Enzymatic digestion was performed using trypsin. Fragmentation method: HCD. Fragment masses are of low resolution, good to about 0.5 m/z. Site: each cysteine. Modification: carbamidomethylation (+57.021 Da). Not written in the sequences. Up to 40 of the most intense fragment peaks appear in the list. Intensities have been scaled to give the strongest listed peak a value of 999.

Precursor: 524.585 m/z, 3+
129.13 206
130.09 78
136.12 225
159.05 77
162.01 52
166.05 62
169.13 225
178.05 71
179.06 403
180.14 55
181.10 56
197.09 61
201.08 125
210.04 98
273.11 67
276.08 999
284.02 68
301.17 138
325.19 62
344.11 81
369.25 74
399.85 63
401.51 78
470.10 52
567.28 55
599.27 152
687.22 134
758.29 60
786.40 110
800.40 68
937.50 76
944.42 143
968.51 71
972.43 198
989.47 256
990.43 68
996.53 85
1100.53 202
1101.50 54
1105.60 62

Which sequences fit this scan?
YHDRDVWKPVPC
Confidence: high

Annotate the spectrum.
179.06 [y1], 276.08 [y2], 301.17 [b2], 687.22 [b5], 344.11 [b5²⁺], 972.43 [b7], 1100.53 [b8], 599.27 [b9²⁺], 273.11 [a2], 944.42 [a7], 786.40 [y6 or b6], 136.12 [Imm-Y], 159.05 [Imm-W], 1101.50 [b8+i]

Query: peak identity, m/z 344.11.
Peak at m/z 344.11, assigned b5²⁺: the first 5 residues (YHDRD), charge 2+.